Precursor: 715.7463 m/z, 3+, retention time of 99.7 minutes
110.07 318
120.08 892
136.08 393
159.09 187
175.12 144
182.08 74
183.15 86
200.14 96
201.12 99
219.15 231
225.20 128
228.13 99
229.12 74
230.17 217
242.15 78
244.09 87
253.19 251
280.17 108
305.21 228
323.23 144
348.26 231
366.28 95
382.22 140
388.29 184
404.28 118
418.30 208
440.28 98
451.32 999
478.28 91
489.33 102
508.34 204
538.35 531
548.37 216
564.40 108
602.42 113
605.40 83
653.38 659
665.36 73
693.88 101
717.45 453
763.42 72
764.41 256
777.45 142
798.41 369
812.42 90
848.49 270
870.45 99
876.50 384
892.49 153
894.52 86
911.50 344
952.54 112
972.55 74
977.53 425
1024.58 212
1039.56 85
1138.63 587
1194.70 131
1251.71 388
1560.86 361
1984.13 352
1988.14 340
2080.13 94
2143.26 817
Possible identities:
1) VFDSLVHIINLLQDSK(tmtpro) (prob. 99%)
Formula: C92[13C]7H162N22[15N]2O28
Theoretical neutral mass: 2144.2166 Da
Error: +0.2 ppm
Bond coverage: 8 of 15
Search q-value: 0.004
Source protein: Dedicator of cytokinesis protein 4 (Dock4, A0A8I5ZNR8)
Location: 638-653
Species: Rattus norvegicus
Measured neutral mass: 2144.217 Da
Order taken from the database: V1-H7, L12-Q13
Identified fragments: {"110.07": "immonium H", "120.08": "immonium F", "200.14": "internal IN-CO", "201.12": "internal SL", "219.15": "a2+", "228.13": "internal IN", "242.15": "internal LQ", "244.09": "internal QD", "305.21": "cleaved tag", "382.22": "y4-H2O++", "451.32": "y1+", "478.28": "internal HIIN", "538.35": "y2+", "653.38": "y3+", "763.42": "y4-H2O+", "764.41": "y4-NH3+", "798.41": "b7+", "894.52": "y5+", "911.50": "b8+", "1024.58": "b9+", "1138.63": "b10+", "1251.71": "b11+"}

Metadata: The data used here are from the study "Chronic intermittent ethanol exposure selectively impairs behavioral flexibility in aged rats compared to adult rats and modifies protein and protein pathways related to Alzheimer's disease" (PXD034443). Material from Rattus norvegicus was analysed. Sample conditions: material: hippocampus; time: young adult (8 weeks old at start); tmt mix: ethanol gavage and water gavage rats; fraction: 24. Protease used: trypsin. Instrument for these spectra: Q Exactive HF.